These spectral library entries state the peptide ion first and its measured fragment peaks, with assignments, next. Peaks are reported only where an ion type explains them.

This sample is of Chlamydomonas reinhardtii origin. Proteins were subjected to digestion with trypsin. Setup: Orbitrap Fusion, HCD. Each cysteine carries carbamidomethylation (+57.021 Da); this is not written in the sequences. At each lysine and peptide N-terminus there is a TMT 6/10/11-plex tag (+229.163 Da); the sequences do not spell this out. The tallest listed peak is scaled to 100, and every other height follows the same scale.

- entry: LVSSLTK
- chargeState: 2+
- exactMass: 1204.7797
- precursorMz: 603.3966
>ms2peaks
230.171	100 "intact tag"
315.260	30 "a1"
343.255	84 "b1"
376.276	49 "y1"
414.332	7 "a2"
442.324	45 "b2"
477.325	27 "y2"
529.356	20 "b3"
588.397	11 "a4"
590.409	18 "y3"
594.393	28 "parent-H2O++"
616.390	18 "b4"
677.441	27 "y4"
764.474	83 "y5"
863.544	89 "y6"
Probability correct: 0.99

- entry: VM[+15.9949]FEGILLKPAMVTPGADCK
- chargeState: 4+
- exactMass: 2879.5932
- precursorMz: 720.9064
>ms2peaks
155.081	9 "int. PG"
169.096	9 "int. PA"
230.170	28 "intact tag"
376.275	34 "y1"
438.726	84 "y6++"
489.248	11 "y7++"
536.307	38 "y2"
584.431	13 "int. LLK"
651.335	30 "y3"
753.465	100 "b9++"
779.393	40 "y5"
809.403	31 "b5"
837.499	15 "b11++"
858.471	9 "y12-NH3++"
876.445	83 "y6"
903.029	27 "b12++"
922.491	30 "b6"
923.514	18 "y13++"
952.565	32 "b13++"
1003.087	56 "b14++"
1035.571	13 "b7"
Probability correct: 0.99

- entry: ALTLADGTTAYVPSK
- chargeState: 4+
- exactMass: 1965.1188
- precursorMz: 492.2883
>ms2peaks
136.076	25 "immonium Y"
167.082	3 "int. PS-H2O"
185.092	4 "int. PS"
230.171	6 "intact tag"
280.684	33 "y3++"
301.208	5 "b1"
376.276	16 "y1"
414.292	10 "b2"
463.309	39 "y2"
497.332	14 "b3-H2O"
515.341	38 "b3"
542.352	6 "y3-H2O"
560.362	100 "y3"
610.415	5 "b4-H2O"
628.425	35 "b4"
659.431	7 "y4"
699.462	18 "b5"
814.490	13 "b6"
822.497	3 "y5"
871.512	9 "b7"
954.550	3 "b8-H2O"
1055.599	3 "b9-H2O"
1144.645	3 "b10"
Probability correct: 0.99

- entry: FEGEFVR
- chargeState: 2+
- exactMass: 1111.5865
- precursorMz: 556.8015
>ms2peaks
120.081	34 "immonium F"
158.092	12 "y1-NH3"
175.119	88 "y1"
230.171	54 "intact tag"
257.161	12 "y2-NH3"
421.255	22 "y3"
506.281	14 "b2"
563.300	13 "b3"
607.321	24 "y5"
664.355	14 "a4"
692.346	100 "b4"
736.363	20 "y6"
811.419	22 "a5"
839.414	90 "b5"
938.481	37 "b6"
Probability correct: 0.99